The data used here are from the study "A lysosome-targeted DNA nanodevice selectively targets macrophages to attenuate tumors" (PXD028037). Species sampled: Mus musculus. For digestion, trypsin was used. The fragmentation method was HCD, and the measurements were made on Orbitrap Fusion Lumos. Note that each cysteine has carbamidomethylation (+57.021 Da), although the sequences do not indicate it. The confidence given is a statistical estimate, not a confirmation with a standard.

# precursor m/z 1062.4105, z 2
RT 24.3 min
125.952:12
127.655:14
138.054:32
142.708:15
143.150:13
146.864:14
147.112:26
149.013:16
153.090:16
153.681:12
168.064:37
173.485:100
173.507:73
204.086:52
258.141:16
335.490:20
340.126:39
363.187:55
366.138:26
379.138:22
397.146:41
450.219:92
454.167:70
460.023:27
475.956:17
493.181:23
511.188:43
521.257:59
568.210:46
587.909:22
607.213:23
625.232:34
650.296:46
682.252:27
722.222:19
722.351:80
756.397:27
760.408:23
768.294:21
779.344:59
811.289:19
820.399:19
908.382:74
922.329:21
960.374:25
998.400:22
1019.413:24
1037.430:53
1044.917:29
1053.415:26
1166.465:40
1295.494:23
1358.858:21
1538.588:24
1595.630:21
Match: EGGGGGGGGGGEEEEEEEASSEK
Match probability: 99%
Alternative assignments: none
Mods: none; Molecular formula: C80H122N24O44; Error: +0.8 ppm; Explained intensity: 53%; Source protein: Expressed sequence AA414768 (AA414768, A0ABJ3HP67); Position in protein: 158-180; Observed mass: 2122.806 Da; Order not shown by the fragments: E1-G8, G10-E12, S21-E22
Assigned peaks: 450.219 [y(4)]; 908.382 [y(8)]; 454.167 [b(7)-18]; 779.344 [y(7)]; 521.257 [y(5)]; 363.187 [y(3)]; 1037.430 [y(9)]; 568.210 [b(9)-18]; 650.296 [y(6)]; 511.188 [b(8)-18]; 397.146 [b(6)-18]; 1166.465 [y(10)]; 340.126 [b(5)-18]; 625.232 [b(10)-18]; 682.252 [b(11)-18]; 147.112 [y(1)]; 1053.415 [prec-18^2+]; 960.374 [y(21)-18^2+]; 1538.588 [y(14)]; 1019.413 [y(9)-18]; 1295.494 [y(11)]; 1595.630 [y(15)]; 811.289 [b(12)-18]; 258.141 [y(2)-18]